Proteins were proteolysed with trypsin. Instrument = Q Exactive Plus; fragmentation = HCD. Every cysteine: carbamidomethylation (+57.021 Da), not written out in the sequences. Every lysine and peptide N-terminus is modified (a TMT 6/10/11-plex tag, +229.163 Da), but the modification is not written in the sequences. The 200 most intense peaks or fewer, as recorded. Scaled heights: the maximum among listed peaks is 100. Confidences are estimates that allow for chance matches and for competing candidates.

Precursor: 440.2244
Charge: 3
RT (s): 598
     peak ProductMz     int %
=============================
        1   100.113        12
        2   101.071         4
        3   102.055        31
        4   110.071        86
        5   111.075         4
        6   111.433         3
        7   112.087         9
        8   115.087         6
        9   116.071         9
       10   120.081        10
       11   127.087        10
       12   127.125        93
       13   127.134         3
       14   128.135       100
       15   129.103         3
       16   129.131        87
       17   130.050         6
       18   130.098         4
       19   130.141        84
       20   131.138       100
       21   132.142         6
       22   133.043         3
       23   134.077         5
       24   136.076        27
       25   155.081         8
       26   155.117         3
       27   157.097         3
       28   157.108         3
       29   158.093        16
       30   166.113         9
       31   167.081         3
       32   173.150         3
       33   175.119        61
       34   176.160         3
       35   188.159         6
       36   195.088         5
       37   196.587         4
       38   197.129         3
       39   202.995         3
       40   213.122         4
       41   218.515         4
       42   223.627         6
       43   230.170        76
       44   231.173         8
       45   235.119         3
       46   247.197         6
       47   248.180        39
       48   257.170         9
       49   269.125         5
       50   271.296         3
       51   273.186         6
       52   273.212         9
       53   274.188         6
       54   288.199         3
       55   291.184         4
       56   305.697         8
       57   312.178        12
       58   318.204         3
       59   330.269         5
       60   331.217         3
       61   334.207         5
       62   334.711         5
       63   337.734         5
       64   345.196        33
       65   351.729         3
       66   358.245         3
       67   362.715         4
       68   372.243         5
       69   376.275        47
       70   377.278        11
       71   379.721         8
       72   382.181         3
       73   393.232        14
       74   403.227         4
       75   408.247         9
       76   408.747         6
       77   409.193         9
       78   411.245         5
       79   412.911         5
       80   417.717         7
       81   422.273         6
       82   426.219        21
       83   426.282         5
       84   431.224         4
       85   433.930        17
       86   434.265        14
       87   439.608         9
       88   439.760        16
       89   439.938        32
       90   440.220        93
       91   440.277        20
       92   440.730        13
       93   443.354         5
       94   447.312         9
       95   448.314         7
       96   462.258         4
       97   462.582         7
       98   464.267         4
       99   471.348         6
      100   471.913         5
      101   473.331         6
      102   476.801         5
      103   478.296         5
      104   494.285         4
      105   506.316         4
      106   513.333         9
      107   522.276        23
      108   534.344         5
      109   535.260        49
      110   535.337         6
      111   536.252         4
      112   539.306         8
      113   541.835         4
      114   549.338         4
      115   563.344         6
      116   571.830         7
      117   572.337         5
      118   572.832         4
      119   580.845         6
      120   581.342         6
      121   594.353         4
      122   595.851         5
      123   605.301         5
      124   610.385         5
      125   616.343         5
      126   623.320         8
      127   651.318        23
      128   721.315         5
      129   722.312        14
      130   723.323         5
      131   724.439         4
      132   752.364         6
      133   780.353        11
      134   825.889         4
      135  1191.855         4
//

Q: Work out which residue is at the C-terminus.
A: Arginine, symbol R.

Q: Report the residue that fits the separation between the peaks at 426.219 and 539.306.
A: With a residue mass of 113.084, leucine or isoleucine (L/I) matches the gap of 113.087.

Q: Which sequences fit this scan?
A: YEEEINHR
Conf.: confident, 99%

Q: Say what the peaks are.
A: 131.138 -> tag reporter; 128.135 -> tag reporter; 127.125 -> tag reporter; 129.131 -> tag reporter; 110.071 -> imm. H; 130.141 -> tag reporter; 230.170 -> whole tag; 175.119 -> y1; 102.055 -> imm. E; 136.076 -> imm. Y; 522.276 -> b2; 651.318 -> b3; 426.219 -> y3; 158.093 -> y1-17; 393.232 -> b1; 312.178 -> y2; 780.353 -> b4; 112.087 -> imm. R-17; 409.193 -> y3-17; 539.306 -> y4; 231.173 -> whole tag isotope; 623.320 -> a3; 752.364 -> a4; 132.142 -> tag reporter isotope; 111.075 -> imm. H isotope; 494.285 -> a2; 157.108 -> y1-18; 127.134 -> tag reporter

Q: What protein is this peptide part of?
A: Keratin, type II cytoskeletal 8 (KRT8, A0A8V0ZQC1), residues 181 to 188.

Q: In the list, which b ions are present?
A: b1, b2, b3 and b4.